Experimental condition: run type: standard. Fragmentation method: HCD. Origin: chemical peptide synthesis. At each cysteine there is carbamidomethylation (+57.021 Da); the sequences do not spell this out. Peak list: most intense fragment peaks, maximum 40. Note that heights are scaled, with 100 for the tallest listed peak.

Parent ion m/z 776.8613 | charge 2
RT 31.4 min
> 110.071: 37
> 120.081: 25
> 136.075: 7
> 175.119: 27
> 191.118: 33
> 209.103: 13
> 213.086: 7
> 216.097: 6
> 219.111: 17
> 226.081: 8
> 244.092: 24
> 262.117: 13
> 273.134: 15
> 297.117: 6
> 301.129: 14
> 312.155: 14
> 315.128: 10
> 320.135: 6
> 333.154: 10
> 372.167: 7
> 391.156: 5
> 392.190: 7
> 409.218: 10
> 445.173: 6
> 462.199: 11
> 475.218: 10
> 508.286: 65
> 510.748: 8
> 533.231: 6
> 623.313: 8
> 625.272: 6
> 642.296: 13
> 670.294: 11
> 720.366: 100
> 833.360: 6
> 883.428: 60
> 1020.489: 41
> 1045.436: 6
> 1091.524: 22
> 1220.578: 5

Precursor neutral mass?
Neutral mass: 1551.708 Da; formula: (m/z − 1.00728) × 2.

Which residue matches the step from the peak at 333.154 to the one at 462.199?
Observed 129.045, residue mass 129.043, matched to glutamate (E).

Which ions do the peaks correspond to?
110.07 [Imm-H], 120.08 [Imm-F], 136.08 [Imm-Y], 175.12 [y1], 191.12 [a2], 209.10 [internal AH], 213.09 [internal PD], 216.10 [internal NE-CO], 219.11 [b2], 226.08 [internal NE-H2O], 244.09 [internal NE], 262.12 [internal FN], 273.13 [internal HY-CO], 297.12 [internal NEA-H2O], 301.13 [internal HY], 312.16 [internal PDV], 315.13 [internal NEA], 333.15 [b3], 372.17 [internal AHY], 392.19 [y3-NH3], 409.22 [y3], 445.17 [b4-NH3], 462.20 [b4], 475.22 [internal YPDV], 508.29 [y4], 510.75 [y8++], 533.23 [b5], 623.31 [y5], 642.30 [a6], 670.29 [b6], 720.37 [y6], 833.36 [b7], 883.43 [y7], 1020.49 [y8], 1045.44 [b9], 1091.52 [y9]

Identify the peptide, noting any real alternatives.
AFNEAHYPDVYAR (prob. 99%)

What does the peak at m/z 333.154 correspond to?
m/z 333.154 is assigned as b3, that is, the first 3 residues (AFN), charge 1+.

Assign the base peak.
m/z 720.366 is assigned as y6, that is, the last 6 residues (PDVYAR), charge 1+.